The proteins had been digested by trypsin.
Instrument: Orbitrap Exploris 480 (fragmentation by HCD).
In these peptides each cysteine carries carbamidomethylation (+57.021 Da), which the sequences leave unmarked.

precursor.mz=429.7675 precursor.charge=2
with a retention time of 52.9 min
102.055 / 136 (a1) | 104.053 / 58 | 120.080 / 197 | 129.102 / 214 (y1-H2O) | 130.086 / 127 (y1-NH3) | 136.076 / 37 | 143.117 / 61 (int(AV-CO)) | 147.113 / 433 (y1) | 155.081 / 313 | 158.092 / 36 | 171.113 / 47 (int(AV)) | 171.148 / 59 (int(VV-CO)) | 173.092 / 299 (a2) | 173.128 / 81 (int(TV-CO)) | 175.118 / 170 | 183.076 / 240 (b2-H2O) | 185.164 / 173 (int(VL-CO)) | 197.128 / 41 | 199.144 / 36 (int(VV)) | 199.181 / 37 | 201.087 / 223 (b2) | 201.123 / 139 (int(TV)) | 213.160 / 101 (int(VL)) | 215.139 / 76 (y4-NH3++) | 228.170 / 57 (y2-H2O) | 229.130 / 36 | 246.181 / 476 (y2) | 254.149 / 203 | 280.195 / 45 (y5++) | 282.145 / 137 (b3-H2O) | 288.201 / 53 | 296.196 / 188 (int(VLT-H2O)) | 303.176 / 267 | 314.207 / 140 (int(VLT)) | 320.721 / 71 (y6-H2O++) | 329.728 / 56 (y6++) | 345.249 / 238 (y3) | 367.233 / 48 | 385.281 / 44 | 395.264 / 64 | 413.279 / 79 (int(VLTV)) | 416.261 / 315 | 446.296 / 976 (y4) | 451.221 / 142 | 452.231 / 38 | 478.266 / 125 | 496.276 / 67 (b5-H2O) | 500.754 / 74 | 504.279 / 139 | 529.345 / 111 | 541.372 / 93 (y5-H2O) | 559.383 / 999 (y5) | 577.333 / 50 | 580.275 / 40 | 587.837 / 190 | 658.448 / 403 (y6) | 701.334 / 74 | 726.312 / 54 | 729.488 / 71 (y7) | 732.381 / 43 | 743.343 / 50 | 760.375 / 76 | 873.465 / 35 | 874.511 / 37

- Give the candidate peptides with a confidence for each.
  EAVLTVVK
ID confidence: very strong

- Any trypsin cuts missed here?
  No missed cleavages.

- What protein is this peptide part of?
  Branched-chain-amino-acid aminotransferase (DWX27_19135, A0AAQ0LKW1, Bacteroides intestinalis), residues 100 to 107 (other genes whose proteins hold it: 1).